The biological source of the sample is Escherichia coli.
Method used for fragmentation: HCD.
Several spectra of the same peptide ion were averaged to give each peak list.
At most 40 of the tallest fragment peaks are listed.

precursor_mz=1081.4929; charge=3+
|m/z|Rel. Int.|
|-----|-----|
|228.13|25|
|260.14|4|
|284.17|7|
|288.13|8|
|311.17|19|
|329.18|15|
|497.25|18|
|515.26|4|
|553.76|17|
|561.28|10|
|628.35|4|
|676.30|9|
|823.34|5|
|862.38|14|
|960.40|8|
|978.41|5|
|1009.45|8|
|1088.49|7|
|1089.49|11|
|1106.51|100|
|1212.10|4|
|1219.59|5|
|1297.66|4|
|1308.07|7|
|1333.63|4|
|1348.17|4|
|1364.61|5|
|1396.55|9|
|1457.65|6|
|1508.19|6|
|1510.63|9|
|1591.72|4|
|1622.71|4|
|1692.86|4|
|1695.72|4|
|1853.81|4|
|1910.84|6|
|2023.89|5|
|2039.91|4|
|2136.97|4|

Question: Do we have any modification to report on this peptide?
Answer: No, nothing to report.

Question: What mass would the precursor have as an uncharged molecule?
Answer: 3241.457 Da, found by subtracting 1.00728 from the m/z and multiplying the difference by 3.

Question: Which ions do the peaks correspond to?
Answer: b(2)+ (228.13); internal TW-CO (260.14); y(2)+ (284.17); internal TW (288.13); b(3)-H2O+ (311.17); b(3)+ (329.18); b(4)-H2O+ (497.25); b(4)+ (515.26); y(8)++ (553.76); y(4)+ (561.28); b(5)+ (628.35); y(5)+ (676.30); internal PFWDNY (823.34); y(6)+ (862.38); y(7)+ (1009.45); y(8)-H2O+ (1088.49); y(8)-NH3+ (1089.49); y(8)+ (1106.51); y(9)+ (1219.59); y(20)++ (1308.07); y(10)+ (1333.63); y(21)++ (1364.61); y(22)++ (1457.65); y(12)+ (1591.72); y(14)+ (1853.81); b(16)+ (2023.89); y(15)+ (2039.91); b(17)+ (2136.97)

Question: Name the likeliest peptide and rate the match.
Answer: NLTWITSYSHWFDEENIPFWDNYHK (confidence 99%)

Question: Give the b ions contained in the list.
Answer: b2, b3, b4, b5, b16 and b17.

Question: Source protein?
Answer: Uncharacterized sulfatase YdeN (ydeN, P77318), residues 436 to 460.

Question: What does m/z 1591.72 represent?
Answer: m/z 1591.72 is assigned as y(12)+, that is, the last 12 residues (EENIPFWDNYHK), charge 1+.

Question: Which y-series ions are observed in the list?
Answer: y2, y4, y5, y6, y7, y8, y9, y10, y12, y14, y15, y20, y21 and y22.